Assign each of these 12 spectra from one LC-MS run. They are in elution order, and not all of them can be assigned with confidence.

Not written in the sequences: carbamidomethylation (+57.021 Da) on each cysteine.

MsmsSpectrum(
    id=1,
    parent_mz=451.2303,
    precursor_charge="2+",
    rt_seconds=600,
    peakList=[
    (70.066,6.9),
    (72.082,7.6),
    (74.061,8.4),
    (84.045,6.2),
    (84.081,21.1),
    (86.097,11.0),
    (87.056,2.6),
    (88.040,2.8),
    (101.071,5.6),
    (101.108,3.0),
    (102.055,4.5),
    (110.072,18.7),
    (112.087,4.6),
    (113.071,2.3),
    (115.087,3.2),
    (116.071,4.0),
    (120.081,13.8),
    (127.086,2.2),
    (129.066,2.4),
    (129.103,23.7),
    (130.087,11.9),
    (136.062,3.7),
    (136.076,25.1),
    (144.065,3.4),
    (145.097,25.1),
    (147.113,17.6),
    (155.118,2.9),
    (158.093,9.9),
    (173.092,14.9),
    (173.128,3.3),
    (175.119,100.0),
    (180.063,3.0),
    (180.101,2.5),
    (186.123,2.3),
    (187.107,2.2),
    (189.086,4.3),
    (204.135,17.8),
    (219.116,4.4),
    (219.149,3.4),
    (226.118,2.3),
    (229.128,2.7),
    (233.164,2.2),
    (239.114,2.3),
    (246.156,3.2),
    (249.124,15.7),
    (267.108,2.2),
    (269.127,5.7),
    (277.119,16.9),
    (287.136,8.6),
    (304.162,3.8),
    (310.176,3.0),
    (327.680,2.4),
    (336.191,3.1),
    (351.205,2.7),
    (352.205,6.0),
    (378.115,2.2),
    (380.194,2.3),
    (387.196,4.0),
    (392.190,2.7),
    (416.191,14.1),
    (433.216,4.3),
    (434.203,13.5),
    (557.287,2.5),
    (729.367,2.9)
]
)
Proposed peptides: no reliable match
Measured neutral mass: 900.446 Da

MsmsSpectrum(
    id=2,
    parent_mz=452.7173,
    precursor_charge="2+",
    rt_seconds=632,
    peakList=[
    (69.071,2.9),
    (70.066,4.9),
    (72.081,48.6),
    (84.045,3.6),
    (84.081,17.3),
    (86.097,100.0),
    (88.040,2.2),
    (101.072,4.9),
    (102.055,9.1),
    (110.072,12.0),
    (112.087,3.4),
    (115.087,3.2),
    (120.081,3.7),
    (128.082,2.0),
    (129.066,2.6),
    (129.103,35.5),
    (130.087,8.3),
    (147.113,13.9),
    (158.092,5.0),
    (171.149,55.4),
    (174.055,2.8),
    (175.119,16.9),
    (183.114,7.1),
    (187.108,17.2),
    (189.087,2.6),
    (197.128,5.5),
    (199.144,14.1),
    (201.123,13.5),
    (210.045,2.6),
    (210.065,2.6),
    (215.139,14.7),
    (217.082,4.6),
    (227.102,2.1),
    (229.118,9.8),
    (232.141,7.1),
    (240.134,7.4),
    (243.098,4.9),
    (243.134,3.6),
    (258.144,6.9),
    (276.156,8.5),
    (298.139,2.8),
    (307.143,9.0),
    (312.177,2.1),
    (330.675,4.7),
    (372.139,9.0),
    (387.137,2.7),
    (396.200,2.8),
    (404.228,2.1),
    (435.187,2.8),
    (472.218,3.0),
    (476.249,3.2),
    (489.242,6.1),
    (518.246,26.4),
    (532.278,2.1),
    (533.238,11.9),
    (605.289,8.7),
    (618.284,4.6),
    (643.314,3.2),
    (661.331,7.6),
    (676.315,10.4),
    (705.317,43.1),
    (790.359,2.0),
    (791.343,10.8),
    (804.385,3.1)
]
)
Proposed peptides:
  IDAAEEEK (confidence 0.80)
  something unlisted (confidence 0.20)
Measured neutral mass: 903.420 Da
Peak assignments:
84.045: imm(E-H2O)
84.081: imm(K-NH3)
86.097: imm(L/I)
88.040: imm(D)
102.055: imm(E)
129.103: y1-H2O+
130.087: y1-NH3+
147.113: y1+
201.123: a2+
229.118: b2+
258.144: y2-H2O+
276.156: y2+
676.315: y6+
791.343: y7+

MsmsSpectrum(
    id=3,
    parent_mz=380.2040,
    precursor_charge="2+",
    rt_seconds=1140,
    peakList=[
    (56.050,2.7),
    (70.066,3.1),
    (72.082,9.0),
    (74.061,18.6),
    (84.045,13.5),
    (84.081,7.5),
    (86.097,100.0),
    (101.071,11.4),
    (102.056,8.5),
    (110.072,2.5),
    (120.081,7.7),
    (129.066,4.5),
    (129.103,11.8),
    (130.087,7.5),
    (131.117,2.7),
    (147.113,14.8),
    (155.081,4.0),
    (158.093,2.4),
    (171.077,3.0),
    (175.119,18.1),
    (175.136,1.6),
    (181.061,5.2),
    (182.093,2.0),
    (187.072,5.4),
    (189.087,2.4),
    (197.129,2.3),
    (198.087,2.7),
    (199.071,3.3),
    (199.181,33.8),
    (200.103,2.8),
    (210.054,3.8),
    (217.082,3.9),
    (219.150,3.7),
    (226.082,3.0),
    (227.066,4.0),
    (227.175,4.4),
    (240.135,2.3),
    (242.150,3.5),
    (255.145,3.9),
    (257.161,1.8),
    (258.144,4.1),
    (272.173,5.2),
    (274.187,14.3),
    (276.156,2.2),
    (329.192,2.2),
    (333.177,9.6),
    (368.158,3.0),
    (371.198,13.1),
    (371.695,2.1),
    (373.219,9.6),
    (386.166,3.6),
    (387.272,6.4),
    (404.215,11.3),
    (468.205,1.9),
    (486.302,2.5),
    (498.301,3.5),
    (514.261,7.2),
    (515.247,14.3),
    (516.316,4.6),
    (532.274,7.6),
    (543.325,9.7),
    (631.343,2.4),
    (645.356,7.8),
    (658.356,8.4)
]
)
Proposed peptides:
  AGLNQEK (confidence 0.60)
  something unlisted (confidence 0.40)
Measured neutral mass: 758.393 Da
Peak assignments:
84.045: imm(E-H2O)
84.081: imm(K-NH3)
86.097: imm(L/I)
101.071: a2+
102.056: imm(E)
129.066: b2+
129.103: y1-H2O+
130.087: y1-NH3+
147.113: y1+
242.150: b3+
258.144: y2-H2O+
276.156: y2+
371.198: parent-H2O++
371.695: parent-NH3++
404.215: y3+
631.343: y5+

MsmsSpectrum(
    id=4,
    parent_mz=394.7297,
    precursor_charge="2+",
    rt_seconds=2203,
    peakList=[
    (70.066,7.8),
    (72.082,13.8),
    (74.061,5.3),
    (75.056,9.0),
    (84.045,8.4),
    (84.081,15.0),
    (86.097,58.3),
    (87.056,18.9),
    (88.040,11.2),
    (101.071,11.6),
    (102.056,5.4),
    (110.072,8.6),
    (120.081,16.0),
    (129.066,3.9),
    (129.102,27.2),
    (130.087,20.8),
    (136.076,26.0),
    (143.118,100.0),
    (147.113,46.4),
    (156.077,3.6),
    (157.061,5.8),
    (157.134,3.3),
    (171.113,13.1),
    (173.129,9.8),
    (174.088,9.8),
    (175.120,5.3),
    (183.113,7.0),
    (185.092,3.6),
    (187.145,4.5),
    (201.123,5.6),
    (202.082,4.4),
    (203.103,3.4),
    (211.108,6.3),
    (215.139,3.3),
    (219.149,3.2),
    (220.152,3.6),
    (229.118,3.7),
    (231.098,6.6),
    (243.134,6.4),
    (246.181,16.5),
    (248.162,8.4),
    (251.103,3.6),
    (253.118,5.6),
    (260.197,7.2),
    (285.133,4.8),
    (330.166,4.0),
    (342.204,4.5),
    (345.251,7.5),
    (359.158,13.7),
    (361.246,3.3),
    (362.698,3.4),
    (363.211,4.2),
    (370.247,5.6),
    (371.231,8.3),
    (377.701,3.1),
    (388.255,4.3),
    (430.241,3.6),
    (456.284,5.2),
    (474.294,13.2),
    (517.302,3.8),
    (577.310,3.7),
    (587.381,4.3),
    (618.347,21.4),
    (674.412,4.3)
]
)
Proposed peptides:
  NSLEVVK (confidence 0.98)
Monoisotopic mass: 787.4440 Da | From protein: Low-density lipoprotein receptor-related protein (lrp-1, Q04833) | Position in protein: 819-825 | Measured neutral mass: 787.445 Da | Order taken from the database: none
Peak assignments:
72.082: imm(V)
84.045: imm(E-H2O)
84.081: imm(K-NH3)
86.097: imm(L/I)
87.056: a1+
102.056: imm(E)
129.102: y1-H2O+
130.087: y1-NH3+
147.113: y1+
174.088: a2+
202.082: b2+
246.181: y2+
330.166: int SLE
342.204: int LEV
345.251: y3+
456.284: y4-H2O+
474.294: y4+
587.381: y5+
674.412: y6+

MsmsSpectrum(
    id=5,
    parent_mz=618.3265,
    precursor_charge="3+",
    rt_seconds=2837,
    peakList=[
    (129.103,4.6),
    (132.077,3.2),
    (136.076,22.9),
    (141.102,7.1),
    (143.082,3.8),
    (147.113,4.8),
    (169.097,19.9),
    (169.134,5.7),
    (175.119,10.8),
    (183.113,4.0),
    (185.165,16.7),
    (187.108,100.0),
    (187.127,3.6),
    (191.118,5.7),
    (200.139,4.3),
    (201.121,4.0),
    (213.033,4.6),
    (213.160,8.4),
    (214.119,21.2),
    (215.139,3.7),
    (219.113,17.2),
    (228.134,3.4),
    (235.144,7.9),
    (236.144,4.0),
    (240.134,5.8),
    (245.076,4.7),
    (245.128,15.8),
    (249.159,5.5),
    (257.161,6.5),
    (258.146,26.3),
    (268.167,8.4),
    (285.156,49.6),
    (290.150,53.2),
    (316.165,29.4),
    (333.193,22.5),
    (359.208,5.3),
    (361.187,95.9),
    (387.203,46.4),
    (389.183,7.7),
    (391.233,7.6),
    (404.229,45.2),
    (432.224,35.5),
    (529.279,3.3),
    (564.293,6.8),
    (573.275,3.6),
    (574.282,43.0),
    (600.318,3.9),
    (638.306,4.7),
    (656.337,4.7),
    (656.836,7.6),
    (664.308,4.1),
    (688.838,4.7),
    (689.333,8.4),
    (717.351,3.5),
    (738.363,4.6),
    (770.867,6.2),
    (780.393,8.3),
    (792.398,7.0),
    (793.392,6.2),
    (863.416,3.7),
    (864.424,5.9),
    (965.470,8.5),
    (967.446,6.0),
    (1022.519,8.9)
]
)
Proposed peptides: unknown
Measured neutral mass: 1851.958 Da

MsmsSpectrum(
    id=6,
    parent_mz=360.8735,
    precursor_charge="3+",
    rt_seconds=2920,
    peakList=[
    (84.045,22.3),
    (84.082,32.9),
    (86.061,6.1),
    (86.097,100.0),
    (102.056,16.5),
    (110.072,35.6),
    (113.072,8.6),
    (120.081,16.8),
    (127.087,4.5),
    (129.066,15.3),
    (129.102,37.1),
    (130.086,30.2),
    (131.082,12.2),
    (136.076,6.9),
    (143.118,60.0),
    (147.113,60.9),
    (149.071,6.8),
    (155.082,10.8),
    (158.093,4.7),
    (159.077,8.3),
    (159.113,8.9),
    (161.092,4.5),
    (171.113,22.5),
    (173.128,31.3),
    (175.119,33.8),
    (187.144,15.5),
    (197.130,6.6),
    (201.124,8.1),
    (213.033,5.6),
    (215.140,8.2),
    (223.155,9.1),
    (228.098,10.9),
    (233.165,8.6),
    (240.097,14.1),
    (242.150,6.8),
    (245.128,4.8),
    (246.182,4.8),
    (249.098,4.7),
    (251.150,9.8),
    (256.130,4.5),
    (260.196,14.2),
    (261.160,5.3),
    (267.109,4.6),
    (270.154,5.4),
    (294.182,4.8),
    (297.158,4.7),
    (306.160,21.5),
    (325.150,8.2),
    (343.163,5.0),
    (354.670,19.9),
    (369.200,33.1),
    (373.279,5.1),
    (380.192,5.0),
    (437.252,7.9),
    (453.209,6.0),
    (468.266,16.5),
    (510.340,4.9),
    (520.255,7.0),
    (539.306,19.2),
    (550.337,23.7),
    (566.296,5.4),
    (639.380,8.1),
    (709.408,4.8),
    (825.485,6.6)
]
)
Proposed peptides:
  PGTSVEHILK (confidence 0.90)
Monoisotopic mass: 1079.5975 Da | Measured neutral mass: 1079.599 Da | Order taken from the database: P1-G2
Peak assignments:
84.045: imm(E-H2O)
84.082: imm(K-NH3)
86.097: imm(L/I)
102.056: imm(E)
110.072: imm(H)
127.087: a2+
129.102: y1-H2O+
130.086: y1-NH3+
147.113: y1+
155.082: b2+
187.144: y3++
256.130: b3+
260.196: y2+
325.150: b4-H2O+
343.163: b4+
354.670: b7++
373.279: y3+
380.192: int EHI
453.209: int SVEH
510.340: y4+
639.380: y5+
825.485: y7+

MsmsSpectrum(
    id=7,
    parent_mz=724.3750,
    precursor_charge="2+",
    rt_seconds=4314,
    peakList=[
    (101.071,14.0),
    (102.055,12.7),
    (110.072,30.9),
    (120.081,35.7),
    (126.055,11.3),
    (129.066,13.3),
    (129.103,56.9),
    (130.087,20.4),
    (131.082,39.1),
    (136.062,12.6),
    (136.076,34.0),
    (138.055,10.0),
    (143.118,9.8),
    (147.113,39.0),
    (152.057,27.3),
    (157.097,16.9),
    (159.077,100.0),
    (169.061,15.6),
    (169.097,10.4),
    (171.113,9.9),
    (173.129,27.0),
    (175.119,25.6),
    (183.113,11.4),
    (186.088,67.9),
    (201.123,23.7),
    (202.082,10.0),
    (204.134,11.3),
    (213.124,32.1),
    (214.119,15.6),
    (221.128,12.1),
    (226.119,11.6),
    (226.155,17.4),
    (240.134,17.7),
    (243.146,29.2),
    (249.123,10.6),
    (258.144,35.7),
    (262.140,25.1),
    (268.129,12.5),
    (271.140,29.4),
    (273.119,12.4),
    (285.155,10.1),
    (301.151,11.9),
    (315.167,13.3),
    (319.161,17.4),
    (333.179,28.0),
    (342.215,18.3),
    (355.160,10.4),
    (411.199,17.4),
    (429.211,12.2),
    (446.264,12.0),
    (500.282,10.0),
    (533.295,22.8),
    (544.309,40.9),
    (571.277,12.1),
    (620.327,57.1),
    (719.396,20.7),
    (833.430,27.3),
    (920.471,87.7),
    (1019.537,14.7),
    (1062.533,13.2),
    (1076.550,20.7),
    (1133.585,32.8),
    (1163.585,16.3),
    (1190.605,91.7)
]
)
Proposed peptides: unidentified
Measured neutral mass: 1446.735 Da

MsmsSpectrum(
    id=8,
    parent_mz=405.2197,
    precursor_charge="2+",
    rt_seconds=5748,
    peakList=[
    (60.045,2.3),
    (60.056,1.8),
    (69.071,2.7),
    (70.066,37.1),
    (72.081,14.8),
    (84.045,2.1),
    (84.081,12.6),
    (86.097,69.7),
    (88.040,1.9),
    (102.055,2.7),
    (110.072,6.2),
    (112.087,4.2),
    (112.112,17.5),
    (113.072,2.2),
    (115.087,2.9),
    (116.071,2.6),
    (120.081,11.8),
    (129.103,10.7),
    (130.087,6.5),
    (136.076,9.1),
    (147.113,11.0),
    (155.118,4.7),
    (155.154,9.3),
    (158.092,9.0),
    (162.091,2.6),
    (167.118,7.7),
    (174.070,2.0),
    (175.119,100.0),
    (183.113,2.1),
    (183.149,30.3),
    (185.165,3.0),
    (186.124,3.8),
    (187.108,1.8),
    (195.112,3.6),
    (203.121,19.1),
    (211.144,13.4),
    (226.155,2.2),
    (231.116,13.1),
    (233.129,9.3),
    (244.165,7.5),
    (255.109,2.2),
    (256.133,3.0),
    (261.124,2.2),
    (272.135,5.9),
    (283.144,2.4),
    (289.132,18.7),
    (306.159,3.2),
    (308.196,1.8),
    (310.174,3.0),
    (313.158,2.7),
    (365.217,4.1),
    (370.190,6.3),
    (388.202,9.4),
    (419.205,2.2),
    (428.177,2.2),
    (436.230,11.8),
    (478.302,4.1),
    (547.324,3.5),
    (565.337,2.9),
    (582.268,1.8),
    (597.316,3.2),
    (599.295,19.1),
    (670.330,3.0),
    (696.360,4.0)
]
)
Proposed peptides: no confident match
Measured neutral mass: 808.425 Da

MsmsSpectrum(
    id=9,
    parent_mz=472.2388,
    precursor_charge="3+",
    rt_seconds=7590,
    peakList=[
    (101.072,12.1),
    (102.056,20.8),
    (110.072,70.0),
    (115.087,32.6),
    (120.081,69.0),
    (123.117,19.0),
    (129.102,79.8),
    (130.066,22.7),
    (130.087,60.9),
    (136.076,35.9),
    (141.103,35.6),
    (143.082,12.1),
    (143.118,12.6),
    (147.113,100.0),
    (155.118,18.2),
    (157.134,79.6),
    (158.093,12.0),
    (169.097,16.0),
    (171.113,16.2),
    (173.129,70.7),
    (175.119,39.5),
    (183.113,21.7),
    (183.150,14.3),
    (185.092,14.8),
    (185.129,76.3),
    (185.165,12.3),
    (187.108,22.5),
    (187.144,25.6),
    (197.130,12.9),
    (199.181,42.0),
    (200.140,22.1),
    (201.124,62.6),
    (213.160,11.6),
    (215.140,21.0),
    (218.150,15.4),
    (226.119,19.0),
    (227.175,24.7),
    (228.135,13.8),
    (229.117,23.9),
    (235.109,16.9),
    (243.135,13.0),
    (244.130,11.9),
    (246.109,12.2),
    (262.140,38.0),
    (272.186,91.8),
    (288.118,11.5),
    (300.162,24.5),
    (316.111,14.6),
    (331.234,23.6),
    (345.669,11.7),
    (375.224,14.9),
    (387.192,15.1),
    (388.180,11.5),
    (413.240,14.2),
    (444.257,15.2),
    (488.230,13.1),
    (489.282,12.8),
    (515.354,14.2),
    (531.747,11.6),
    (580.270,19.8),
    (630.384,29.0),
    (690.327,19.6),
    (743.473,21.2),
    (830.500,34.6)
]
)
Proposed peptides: no peptide assigned
Measured neutral mass: 1413.695 Da

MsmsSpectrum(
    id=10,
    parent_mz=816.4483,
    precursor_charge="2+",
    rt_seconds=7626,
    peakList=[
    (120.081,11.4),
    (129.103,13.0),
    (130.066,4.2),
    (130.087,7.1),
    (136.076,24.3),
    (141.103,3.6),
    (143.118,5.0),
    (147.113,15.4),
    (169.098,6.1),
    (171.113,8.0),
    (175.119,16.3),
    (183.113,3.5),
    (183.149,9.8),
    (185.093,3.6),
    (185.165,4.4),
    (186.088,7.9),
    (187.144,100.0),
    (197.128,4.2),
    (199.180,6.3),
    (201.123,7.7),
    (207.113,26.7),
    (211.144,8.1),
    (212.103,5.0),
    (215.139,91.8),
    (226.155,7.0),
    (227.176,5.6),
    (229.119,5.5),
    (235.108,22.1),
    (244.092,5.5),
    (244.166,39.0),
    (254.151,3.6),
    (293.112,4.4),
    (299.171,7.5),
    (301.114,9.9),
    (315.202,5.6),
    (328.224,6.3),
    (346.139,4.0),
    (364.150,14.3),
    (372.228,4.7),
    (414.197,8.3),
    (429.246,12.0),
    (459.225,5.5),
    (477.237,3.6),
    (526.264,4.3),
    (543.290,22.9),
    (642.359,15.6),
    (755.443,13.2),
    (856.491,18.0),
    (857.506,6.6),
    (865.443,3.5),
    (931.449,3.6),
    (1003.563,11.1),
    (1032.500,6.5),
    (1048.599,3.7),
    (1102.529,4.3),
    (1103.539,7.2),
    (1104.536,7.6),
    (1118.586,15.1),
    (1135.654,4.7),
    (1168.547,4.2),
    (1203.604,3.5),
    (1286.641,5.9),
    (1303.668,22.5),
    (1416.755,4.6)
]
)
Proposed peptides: no peptide assigned
Measured neutral mass: 1630.882 Da
A peptide near this m/z would explain some peaks: TLIGQDFTLVNGGAPK, 2+, precursor 815.95. Ions: y1+ 147.113, b2+ 215.139, y2+ 244.166, y3+ 315.202, b3+ 328.224, y5+ 429.246, y6+ 543.290, y7+ 642.359, y8+ 755.443, y9+ 856.491, y10+ 1003.563, y11+ 1118.586, y13+ 1303.668, y14+ 1416.755

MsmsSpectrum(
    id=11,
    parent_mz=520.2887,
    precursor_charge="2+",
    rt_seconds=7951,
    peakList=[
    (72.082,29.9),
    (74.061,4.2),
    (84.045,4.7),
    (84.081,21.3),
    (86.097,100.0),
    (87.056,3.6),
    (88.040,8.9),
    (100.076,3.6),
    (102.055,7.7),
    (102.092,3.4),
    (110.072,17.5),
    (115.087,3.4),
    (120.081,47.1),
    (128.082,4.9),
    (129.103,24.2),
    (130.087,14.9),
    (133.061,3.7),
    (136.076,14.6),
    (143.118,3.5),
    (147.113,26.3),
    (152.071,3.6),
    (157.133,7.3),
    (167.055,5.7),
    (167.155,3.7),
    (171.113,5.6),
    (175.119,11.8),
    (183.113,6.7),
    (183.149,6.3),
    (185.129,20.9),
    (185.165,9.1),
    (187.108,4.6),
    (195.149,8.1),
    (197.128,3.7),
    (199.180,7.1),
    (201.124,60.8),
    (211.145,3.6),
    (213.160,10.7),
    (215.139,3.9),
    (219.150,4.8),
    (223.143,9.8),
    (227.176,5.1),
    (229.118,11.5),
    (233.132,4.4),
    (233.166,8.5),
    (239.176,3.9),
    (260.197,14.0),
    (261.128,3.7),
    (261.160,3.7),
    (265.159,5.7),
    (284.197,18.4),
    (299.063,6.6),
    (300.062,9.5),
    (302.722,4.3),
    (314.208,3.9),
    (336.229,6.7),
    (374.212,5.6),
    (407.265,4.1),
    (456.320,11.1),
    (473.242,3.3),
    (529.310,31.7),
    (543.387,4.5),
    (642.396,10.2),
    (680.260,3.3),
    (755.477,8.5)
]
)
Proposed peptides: no peptide assigned
Measured neutral mass: 1038.563 Da

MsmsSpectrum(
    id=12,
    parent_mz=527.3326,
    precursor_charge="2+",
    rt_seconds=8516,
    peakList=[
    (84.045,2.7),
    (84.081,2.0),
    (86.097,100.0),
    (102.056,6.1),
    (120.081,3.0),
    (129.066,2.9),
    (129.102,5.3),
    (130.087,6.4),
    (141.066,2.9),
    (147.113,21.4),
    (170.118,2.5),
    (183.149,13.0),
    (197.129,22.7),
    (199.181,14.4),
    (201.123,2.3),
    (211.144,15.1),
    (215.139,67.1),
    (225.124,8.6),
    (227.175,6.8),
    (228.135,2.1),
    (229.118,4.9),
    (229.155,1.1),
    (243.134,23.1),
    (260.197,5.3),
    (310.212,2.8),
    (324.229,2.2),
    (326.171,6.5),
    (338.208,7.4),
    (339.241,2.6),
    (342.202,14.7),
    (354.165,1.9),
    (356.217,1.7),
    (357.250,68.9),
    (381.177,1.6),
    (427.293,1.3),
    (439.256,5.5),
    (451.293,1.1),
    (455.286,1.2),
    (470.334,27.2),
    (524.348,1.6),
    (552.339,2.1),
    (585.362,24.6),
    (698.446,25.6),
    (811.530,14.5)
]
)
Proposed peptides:
  ELLLDLPIK (confidence 0.99)
Monoisotopic mass: 1052.6481 Da | From protein: Myosin-4 (unc-54, P02566) | Position in protein: 298-306 | Measured neutral mass: 1052.651 Da | Order taken from the database: E1-L2
Peak assignments:
84.045: imm(E-H2O)
84.081: imm(K-NH3)
86.097: imm(L/I)
102.056: a1+
129.102: y1-H2O+
130.087: y1-NH3+
147.113: y1+
183.149: int LP-CO
199.181: int LL-CO
201.123: int LD-CO
211.144: int LP
215.139: a2+
225.124: b2-H2O+
227.175: int LL
229.118: int LD
243.134: b2+
260.197: y2+
324.229: int LPI
326.171: int DLP
338.208: b3-H2O+
339.241: y3-H2O+
342.202: int LLD
356.217: b3+
357.250: y3+
439.256: int LDLP
451.293: b4-H2O+
455.286: int LLLD
470.334: y4+
585.362: y5+
698.446: y6+
811.530: y7+

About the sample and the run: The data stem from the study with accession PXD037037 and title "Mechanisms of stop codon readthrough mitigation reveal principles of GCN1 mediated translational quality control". Species in the dataset: Caenorhabditis elegans and Homo sapiens. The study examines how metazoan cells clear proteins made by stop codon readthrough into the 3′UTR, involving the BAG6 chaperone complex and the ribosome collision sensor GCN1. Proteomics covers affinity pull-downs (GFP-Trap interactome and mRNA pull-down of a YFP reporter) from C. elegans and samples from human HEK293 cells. Enzymatic digestion was performed using trypsin. Note that the data were acquired on Q Exactive HF with HCD fragmentation.